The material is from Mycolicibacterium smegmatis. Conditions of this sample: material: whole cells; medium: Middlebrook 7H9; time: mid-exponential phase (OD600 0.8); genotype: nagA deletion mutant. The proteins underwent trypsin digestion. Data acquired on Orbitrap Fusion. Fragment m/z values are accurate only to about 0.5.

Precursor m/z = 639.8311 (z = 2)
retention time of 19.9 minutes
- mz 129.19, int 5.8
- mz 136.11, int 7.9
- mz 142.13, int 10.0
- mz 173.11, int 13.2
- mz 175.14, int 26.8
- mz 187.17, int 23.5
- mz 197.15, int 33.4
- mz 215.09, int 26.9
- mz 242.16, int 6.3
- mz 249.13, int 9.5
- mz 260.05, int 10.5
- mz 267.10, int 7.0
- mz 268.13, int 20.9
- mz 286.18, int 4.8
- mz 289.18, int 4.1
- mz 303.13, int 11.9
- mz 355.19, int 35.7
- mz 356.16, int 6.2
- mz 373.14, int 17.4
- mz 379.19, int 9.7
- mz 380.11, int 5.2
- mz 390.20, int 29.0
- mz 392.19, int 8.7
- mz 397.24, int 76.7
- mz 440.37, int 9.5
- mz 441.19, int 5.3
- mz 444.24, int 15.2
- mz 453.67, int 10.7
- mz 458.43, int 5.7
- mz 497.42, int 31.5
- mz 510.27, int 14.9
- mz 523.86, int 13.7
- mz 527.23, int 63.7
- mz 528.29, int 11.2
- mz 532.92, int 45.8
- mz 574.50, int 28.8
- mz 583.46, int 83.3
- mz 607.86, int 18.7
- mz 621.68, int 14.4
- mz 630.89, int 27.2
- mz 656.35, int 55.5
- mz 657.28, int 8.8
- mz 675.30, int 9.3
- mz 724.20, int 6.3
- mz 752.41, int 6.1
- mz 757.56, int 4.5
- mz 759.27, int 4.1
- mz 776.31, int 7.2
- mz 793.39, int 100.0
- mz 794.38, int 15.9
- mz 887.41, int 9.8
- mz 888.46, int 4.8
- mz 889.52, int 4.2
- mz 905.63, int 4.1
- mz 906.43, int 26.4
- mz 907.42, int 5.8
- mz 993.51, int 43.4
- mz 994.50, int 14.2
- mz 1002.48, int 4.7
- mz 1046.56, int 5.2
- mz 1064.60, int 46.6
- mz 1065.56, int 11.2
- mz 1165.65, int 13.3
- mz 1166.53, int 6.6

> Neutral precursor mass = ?
1277.648 Da, calculated as (m/z − 1.00728) × 2.

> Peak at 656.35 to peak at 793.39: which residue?
Difference 137.04, in line with histidine (H) (residue mass 137.06).

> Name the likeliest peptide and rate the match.
#1 ITASLHEHSQR (confident)

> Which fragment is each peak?
* 175.14 = y1
* 187.17 = a2
* 197.15 = b2-H2O
* 215.09 = b2
* 268.13 = b3-H2O
* 303.13 = y2
* 355.19 = b4-H2O
* 373.14 = b4 or y3-NH3
* 390.20 = y3
* 397.24 = y6^2
* 453.67 = y7^2
* 497.42 = y8^2
* 510.27 = y4-NH3
* 523.86 = y9-H2O^2
* 527.23 = y4
* 528.29 = y4+i
* 532.92 = y9^2
* 574.50 = y10-H2O^2
* 583.46 = y10^2
* 630.89 = prec-H2O^2
* 656.35 = y5
* 657.28 = y5+i
* 752.41 = b7
* 776.31 = y6-NH3
* 793.39 = y6
* 794.38 = y6+i
* 906.43 = y7
* 907.42 = y7+i
* 993.51 = y8
* 994.50 = y8+i
* 1046.56 = y9-H2O
* 1064.60 = y9
* 1065.56 = y9+i
* 1165.65 = y10
* 1166.53 = y10+i

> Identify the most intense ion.
m/z 793.39 is assigned as y6, that is, the last 6 residues (HEHSQR), charge 1+.

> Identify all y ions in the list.
y1, y2, y3, y4, y5, y6, y7, y8, y9 and y10.

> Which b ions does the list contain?
b2 and b7.